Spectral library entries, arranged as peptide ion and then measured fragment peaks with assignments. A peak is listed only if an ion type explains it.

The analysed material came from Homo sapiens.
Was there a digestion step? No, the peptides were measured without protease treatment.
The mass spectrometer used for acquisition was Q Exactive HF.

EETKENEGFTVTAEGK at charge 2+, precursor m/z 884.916
129.1026 100 y1-H2O
147.1132 13 y1
186.1236 12 y2-H2O
204.1334 73 y2
230.1505 38 internal-TK
259.0935 14 b2
315.1678 22 y3-H2O
333.1780 29 y3
404.2155 38 y4
488.2446 11 b4
505.2634 69 y5
599.2741 31 b5-H2O
604.3268 18 y6
617.2814 18 b5
705.3624 72 y13²⁺
731.3240 15 b6
747.3737 11 y14-NH3²⁺
755.8802 43 y14²⁺
820.4029 11 y15²⁺
842.3677 11 b7-H2O
852.4327 12 y8
860.3688 11 b7
875.9104 100 prec-H2O²⁺
876.4010 77 prec-NH3²⁺
909.4666 53 y9
1038.5018 26 y10
1064.4589 11 b9
1152.5693 56 y11
1264.5503 21 b11
1281.5928 58 y12
Chance of being right: 99%

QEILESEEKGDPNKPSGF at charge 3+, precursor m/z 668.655
167.0826 16 internal-PS-H2O
185.0930 24 internal-PS
212.1035 32 internal-PN
213.0882 11 internal-DP
223.1092 16 y2
230.1153 27 a2
240.0979 33 b2-H2O
241.0848 21 b2-NH3
258.1096 30 b2
340.1982 44 internal-PNK
353.1791 24 b3-H2O
354.1680 30 b3-NH3
371.1907 12 b3
407.1919 100 y4
466.2594 17 b4-H2O
467.2483 11 b4-NH3
523.7651 13 y10²⁺
535.2795 13 y5
595.3055 17 b5-H2O
620.7872 28 b11-H2O²⁺
662.6486 28 prec-H2O³⁺
696.3240 46 y13²⁺
728.3768 14 y7-H2O
746.3837 92 y7
751.8509 14 y14-H2O²⁺
760.8442 31 y14²⁺
811.3853 17 b7-H2O
817.3873 26 y15²⁺
918.4200 38 y9
Chance of being right: 99%